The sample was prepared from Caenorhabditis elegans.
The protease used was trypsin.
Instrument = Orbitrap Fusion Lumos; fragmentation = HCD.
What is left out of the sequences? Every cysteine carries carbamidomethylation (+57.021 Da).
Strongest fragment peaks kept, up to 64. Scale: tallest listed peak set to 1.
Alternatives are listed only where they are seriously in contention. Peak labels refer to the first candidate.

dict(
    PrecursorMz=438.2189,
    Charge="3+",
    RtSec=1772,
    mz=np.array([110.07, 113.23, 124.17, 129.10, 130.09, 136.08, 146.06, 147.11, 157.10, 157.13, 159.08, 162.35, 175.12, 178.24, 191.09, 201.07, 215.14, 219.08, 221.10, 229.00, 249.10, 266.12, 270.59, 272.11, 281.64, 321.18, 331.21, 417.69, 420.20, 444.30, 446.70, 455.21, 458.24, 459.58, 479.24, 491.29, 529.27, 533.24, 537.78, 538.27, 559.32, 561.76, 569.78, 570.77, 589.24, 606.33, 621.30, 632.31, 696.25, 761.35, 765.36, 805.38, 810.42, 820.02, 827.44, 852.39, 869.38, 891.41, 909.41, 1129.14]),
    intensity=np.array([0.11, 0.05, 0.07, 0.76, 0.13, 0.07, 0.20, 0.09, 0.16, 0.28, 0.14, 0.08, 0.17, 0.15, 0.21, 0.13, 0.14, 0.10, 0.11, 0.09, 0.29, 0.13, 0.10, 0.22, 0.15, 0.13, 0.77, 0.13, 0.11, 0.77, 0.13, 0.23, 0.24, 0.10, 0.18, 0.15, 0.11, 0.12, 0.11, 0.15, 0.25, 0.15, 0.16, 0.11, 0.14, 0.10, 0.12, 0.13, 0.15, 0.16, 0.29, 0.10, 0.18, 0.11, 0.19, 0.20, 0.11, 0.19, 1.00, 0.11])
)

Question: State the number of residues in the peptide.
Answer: 12 residues long.

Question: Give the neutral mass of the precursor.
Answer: 1311.635 Da, where the mass equals 3 times (m/z − 1.00728).

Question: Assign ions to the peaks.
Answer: {"175.12": "y1 +R", "331.21": "y3 +GV", "444.30": "y4 +I", "559.32": "y5 +D", "157.10": "b2 +GV", "479.24": "b5 +QHG", "569.78": "b11++", "827.44": "y8-CH4SO", "129.10": "a2", "110.07": "immonium H"}

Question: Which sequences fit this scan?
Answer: GVQHGM[Oxidation]QDIGVR
Probability correct: 99%
Could also be: none found

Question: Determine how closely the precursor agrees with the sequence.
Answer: The calculated m/z comes out at 438.2191, for an error of -0.4 ppm.

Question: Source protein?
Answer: Inosine-5'-monophosphate dehydrogenase (T22D1.3, Q9GZH3), residues 483 to 494; number of other genes with the same peptide: 1.

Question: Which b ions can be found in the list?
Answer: b2, b5 and b11.

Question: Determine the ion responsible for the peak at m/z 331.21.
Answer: The annotation at m/z 331.21 is y3, which stands for the last 3 residues (GVR), charge 1+.